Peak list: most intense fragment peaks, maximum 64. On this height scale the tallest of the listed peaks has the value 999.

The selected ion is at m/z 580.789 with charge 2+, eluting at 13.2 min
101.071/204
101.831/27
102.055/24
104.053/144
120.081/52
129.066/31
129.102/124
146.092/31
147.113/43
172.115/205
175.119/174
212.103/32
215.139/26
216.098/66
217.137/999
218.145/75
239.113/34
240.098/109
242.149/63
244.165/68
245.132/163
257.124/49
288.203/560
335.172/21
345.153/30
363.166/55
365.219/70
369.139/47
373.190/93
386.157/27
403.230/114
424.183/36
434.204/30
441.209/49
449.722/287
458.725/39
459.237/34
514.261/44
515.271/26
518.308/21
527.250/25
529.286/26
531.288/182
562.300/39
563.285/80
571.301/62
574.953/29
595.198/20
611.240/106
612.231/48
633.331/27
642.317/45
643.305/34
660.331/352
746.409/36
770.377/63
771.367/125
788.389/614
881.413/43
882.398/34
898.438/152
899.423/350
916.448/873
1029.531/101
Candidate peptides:
1. MIQQEQDIR (high, 99%)
Elemental formula: C47H81N15O17S
Calculated mass: 1159.5656 Da
Explained intensity: 75%
Cleavages seen: 8 of 8
Precursor neutral mass: 1159.563 Da
Peak labels:
101.071/204 immonium Q
101.831/27 unknown
102.055/24 immonium E
104.053/144 immonium M
120.081/52 unknown
129.066/31 unknown
129.102/124 unknown
146.092/31 unknown
147.113/43 unknown
172.115/205 unknown
175.119/174 y1
212.103/32 unknown
215.139/26 unknown
216.098/66 unknown
217.137/999 a2
218.145/75 unknown
239.113/34 unknown
240.098/109 unknown
242.149/63 int. IQ
244.165/68 unknown
245.132/163 b2
257.124/49 int. QQ
288.203/560 y2
335.172/21 unknown
345.153/30 unknown
363.166/55 unknown
365.219/70 unknown
369.139/47 unknown
373.190/93 b3
386.157/27 unknown
403.230/114 y3
424.183/36 unknown
434.204/30 unknown
441.209/49 unknown
449.722/287 y7-H2O(2+)
458.725/39 y7(2+)
459.237/34 unknown
514.261/44 y4-NH3
515.271/26 y8(2+)
518.308/21 unknown
527.250/25 unknown
529.286/26 unknown
531.288/182 y4
562.300/39 unknown
563.285/80 unknown
571.301/62 unknown
574.953/29 unknown
595.198/20 unknown
611.240/106 unknown
612.231/48 unknown
633.331/27 unknown
642.317/45 y5-H2O
643.305/34 y5-NH3
660.331/352 y5
746.409/36 unknown
770.377/63 y6-H2O
771.367/125 y6-NH3
788.389/614 y6
881.413/43 unknown
882.398/34 unknown
898.438/152 y7-H2O
899.423/350 y7-NH3
916.448/873 y7
1029.531/101 y8

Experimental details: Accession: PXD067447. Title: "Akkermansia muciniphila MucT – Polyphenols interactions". Sample: Akkermansia muciniphila ATCC BAA-835. Recorded for this sample: strain: MucT (ATCC BAA-835); material: cells; medium: basal medium; treatment: vehicle control; time: 21 h. Proteolysis: trypsin. Note that the data were acquired on Orbitrap Exploris 480 with HCD fragmentation.